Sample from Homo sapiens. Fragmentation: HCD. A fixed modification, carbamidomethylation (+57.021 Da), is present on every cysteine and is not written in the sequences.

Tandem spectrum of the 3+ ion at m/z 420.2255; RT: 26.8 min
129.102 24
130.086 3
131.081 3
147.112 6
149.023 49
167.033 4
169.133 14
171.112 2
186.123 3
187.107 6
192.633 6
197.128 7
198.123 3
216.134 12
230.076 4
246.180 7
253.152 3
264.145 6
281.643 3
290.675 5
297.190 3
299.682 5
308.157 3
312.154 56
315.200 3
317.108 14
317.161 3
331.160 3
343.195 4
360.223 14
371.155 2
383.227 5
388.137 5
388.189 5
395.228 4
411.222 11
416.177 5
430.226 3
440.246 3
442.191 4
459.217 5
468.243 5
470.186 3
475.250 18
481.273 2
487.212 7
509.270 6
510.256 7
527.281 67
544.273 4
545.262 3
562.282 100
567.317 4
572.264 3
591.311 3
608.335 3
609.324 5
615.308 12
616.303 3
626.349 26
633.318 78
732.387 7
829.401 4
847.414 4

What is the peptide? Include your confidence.
#1 SKPVDVASDNVK (confidence 99%)

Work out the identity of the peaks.
y1-18: 129.102
y1-17: 130.086
y1: 147.112
internal PV-28: 169.133
internal VA: 171.112
internal PV: 197.128
b2-18: 198.123
b2: 216.134
internal DN: 230.076
y2: 246.180
b5^2: 264.145
y5^2: 281.643
y6-18^2: 308.157
internal PVD: 312.154
internal SDN: 317.108
y6^2: 317.161
y3-17: 343.195
y3: 360.223
b4-17: 395.228
internal PVDV: 411.222
internal SDNV: 416.177
internal KPVD: 440.246
y4: 475.250
b5-18: 509.270
b5-17: 510.256
b5: 527.281
y5-18: 544.273
y5: 562.282
b6-18: 608.335
b6-17: 609.324
y6-18: 615.308
b6: 626.349
y6: 633.318
y7: 732.387
y8-18: 829.401
y8: 847.414

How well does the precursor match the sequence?
The theoretical m/z is 420.2261, which gives an error of -1.4 ppm.